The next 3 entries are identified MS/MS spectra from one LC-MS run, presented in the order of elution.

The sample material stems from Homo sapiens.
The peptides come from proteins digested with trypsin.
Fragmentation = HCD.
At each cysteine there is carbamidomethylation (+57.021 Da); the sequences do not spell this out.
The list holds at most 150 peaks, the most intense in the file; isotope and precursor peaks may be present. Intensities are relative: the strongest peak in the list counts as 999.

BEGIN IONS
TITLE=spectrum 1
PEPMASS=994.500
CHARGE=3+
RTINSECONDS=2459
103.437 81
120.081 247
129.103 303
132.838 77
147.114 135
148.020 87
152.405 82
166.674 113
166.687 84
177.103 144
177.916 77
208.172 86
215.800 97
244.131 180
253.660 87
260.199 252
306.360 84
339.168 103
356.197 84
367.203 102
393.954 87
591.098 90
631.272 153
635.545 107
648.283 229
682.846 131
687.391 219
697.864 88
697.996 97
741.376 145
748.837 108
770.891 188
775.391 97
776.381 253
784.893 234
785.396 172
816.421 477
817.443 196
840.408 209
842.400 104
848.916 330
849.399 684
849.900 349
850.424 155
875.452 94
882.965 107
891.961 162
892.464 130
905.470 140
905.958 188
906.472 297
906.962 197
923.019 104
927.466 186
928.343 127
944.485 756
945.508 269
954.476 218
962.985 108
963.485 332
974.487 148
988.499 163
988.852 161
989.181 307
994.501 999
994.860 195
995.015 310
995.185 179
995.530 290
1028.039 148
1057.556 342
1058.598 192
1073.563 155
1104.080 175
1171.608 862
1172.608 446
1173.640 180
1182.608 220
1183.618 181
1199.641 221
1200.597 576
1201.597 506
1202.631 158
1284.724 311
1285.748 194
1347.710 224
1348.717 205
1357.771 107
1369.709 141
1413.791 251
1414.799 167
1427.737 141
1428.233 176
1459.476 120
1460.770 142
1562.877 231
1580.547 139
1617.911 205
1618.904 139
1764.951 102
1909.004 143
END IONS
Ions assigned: 147.11 [y1], 260.20 [y2], 687.39 [y6], 816.42 [y7], 944.49 [y8], 1057.56 [y9], 1171.61 [y10], 1284.72 [y11], 882.97 [y15++], 244.13 [b2], 775.39 [b7], 848.92 [b16++], 129.10 [y1-H2O], 927.47 [y8-NH3], 840.41 [b16-NH3++], 988.50 [precursor-NH3+++], 356.20 [internal NLQ], 120.08 [immonium F], 1172.61 [y10 13C]
Match: KDGTMNKPTVGSFGFEINLQENQNALK as its M+1 isotope
Certainty: very likely
Matched intensity: 27%

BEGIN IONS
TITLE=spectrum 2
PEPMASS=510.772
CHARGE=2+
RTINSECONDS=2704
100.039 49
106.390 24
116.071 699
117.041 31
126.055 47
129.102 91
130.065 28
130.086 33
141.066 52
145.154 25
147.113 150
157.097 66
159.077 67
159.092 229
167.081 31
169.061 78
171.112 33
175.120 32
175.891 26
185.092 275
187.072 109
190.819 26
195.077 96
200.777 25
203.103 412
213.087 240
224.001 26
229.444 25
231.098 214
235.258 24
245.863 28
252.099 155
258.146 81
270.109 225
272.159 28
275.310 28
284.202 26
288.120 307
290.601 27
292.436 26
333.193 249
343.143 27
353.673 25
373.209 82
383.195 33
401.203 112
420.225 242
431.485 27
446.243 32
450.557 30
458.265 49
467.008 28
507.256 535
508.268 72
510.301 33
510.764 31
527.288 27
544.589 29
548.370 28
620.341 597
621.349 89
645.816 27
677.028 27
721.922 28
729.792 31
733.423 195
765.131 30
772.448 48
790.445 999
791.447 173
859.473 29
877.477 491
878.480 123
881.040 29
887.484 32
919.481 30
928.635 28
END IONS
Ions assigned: 147.11 [y1], 333.19 [y2], 420.23 [y3], 507.26 [y4], 620.34 [y5], 733.42 [y6], 790.45 [y7], 877.48 [y8], 231.10 [b2], 288.12 [b3], 401.20 [b4], 129.10 [y1-H2O], 130.09 [y1-NH3], 859.47 [y8-H2O], 213.09 [b2-H2O], 270.11 [b3-H2O], 383.20 [b4-H2O], 116.07 [a1], 203.10 [a2], 373.21 [a4], 171.11 [internal GL], 258.15 [internal SGL], 159.09 [immonium W], 621.35 [y5 13C], 791.45 [y7 13C], 878.48 [y8 13C]
Match: [Acetyl]-TSGLLSSWK
Certainty: near certain
Matched intensity: 75%

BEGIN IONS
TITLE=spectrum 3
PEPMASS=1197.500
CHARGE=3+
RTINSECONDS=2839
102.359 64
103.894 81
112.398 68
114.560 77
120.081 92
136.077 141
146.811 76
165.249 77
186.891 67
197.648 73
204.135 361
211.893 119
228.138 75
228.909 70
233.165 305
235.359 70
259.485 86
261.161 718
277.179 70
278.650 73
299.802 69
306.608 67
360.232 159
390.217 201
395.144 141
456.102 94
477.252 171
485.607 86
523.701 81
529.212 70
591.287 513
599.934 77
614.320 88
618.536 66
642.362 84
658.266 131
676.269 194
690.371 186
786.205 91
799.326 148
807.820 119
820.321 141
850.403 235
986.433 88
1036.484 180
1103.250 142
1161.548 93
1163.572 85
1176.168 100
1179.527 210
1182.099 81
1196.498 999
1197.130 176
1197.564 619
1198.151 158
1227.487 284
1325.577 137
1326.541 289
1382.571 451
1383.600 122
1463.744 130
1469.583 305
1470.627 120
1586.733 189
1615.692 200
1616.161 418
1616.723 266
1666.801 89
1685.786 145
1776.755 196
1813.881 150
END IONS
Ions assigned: 204.14 [y2], 390.22 [y3], 477.25 [y4], 591.29 [y5], 690.37 [y6], 850.40 [y7], 1036.48 [y8], 1382.57 [y11], 1469.58 [y12], 261.16 [b2], 360.23 [b3], 1179.53 [b11], 1161.55 [b11-H2O], 233.17 [a2], 395.14 [internal CFS], 676.27 [internal PSCTTE], 120.08 [immonium F], 136.08 [immonium Y]
Match: LFVPSCTTEGSYEDVQCFSGECWCVNSWGK as its M+1 isotope
Certainty: very likely
Matched intensity: 38%